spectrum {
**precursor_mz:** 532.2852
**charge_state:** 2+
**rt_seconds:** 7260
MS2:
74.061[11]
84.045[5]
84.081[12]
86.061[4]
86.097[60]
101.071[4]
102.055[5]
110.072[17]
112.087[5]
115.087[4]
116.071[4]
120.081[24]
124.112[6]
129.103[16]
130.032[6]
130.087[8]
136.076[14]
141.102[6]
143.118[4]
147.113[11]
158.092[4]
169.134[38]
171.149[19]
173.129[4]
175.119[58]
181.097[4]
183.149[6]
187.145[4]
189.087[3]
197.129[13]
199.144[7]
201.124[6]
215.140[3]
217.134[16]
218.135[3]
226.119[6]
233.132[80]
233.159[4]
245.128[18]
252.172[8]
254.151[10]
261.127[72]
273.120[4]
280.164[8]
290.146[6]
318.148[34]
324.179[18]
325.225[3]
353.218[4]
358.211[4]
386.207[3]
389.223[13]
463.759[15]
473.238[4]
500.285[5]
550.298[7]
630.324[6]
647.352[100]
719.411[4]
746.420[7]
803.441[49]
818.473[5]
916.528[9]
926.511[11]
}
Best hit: M[Oxidation]LGVPFIDR
Match confidence: firm
Mods: oxidation on M1
Elemental formula: C48H78N12O13S
Calculated mass: 1062.5532 Da
Precursor error: +2.5 ppm
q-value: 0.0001
Protein match: Innexin-3 (inx-3, Q19746)
Protein's organism: Caenorhabditis elegans
Residues whose order the peaks leave open: F6-I7
Peaks accounted for: 86.10 (Imm-L/I), 112.09 (Imm-R-NH3), 120.08 (Imm-F), 158.09 (y1-NH3), 175.12 (y1), 197.13 (b2-CH4SO), 217.13 (int PF-CO), 218.14 (int PF-CO M+1), 233.13 (a2), 245.13 (int PF), 254.15 (b3-CH4SO), 261.13 (b2), 273.12 (y2-NH3), 290.15 (y2), 318.15 (b3), 324.18 (y5++), 353.22 (b4-CH4SO), 358.21 (int PFI), 386.21 (y3-NH3), 473.24 (int PFID), 500.29 (precursor-CH4SO++), 550.30 (y4), 630.32 (y5-NH3), 647.35 (y5), 746.42 (y6), 803.44 (y7), 916.53 (y8)

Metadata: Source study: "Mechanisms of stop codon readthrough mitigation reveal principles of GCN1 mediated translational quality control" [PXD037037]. The study covers Caenorhabditis elegans and Homo sapiens. Proteins were proteolysed with trypsin. Acquisition: HCD on Q Exactive HF.